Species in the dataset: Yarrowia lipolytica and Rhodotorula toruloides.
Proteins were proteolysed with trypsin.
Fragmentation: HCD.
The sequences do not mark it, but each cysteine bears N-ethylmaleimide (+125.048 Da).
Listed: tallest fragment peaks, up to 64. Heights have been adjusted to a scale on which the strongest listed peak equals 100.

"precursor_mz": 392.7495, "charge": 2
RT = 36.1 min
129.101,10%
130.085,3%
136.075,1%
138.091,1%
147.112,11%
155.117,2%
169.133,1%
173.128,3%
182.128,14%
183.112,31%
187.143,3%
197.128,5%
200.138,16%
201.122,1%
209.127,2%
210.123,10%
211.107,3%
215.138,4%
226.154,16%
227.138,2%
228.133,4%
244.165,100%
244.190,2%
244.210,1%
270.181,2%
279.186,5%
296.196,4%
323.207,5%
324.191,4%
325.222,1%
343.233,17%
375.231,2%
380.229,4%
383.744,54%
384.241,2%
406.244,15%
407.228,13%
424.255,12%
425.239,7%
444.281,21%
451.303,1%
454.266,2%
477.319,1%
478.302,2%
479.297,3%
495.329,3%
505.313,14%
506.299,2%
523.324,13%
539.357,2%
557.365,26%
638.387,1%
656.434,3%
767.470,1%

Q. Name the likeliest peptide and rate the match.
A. QVLTVPK
Reliability: high

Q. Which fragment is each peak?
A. 147.11 is y1 | 244.17 is y2 | 343.23 is y3 | 444.28 is y4 | 557.37 is y5 | 279.19 is y5^2 | 656.43 is y6 | 228.13 is b2 | 638.39 is b6 | 129.10 is y1-H2O | 130.09 is y1-NH3 | 226.15 is y2-H2O | 227.14 is y2-NH3 | 325.22 is y3-H2O | 539.36 is y5-H2O | 270.18 is y5-H2O^2 | 210.12 is b2-H2O | 211.11 is b2-NH3 | 323.21 is b3-H2O | 324.19 is b3-NH3 | 424.26 is b4-H2O | 425.24 is b4-NH3 | 523.32 is b5-H2O | 200.14 is a2 | 383.74 is precursor-H2O^2 | 384.24 is precursor-NH3^2 | 169.13 is int(VP-CO) | 173.13 is int(TV-CO) | 183.11 is int(TV-H2O) | 187.14 is int(LT-CO) | 197.13 is int(VP) | 201.12 is int(TV) | 215.14 is int(LT)